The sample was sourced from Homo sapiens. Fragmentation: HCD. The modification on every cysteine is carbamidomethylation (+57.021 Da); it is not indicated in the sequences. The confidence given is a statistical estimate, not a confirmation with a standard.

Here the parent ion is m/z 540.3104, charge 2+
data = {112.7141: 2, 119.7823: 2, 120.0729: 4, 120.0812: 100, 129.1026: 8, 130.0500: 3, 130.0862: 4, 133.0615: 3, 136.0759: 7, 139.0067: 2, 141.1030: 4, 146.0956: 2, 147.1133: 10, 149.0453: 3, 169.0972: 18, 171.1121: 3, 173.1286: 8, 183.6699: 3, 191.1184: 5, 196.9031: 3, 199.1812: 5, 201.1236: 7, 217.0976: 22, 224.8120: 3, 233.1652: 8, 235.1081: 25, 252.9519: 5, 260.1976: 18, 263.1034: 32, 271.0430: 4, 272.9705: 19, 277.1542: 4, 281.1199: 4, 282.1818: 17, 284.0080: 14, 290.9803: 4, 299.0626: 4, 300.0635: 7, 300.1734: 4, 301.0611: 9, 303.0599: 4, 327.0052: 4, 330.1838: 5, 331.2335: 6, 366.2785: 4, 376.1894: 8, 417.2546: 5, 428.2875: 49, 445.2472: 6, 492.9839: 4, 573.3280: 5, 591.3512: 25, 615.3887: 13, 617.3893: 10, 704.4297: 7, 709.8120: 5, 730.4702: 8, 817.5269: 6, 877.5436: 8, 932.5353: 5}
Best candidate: FDLLYPAIK (99%)
Modifications: none
Chemical formula: C54H82N10O13
Mass error: -0.0 ppm
Matched intensity: 60%
Bond coverage: 8 of 8
Protein's organism: Homo sapiens
Precursor neutral mass: 1078.606 Da
Order taken from the database: none
Peak assignments:
| m/z | ion |
|---|---|
| 120.0812 | Imm-F |
| 129.1026 | y1-H2O |
| 130.0862 | y1-NH3 |
| 136.0759 | Imm-Y |
| 141.1030 | int PA-CO |
| 147.1133 | y1 |
| 169.0972 | int PA |
| 235.1081 | a2 |
| 260.1976 | y2 |
| 263.1034 | b2 |
| 277.1542 | int LY |
| 282.1818 | int PAI |
| 331.2335 | y3 |
| 376.1894 | b3 |
| 428.2875 | y4 |
| 445.2472 | int LYPA |
| 591.3512 | y5 |
| 704.4297 | y6 |
| 817.5269 | y7 |
| 932.5353 | y8 |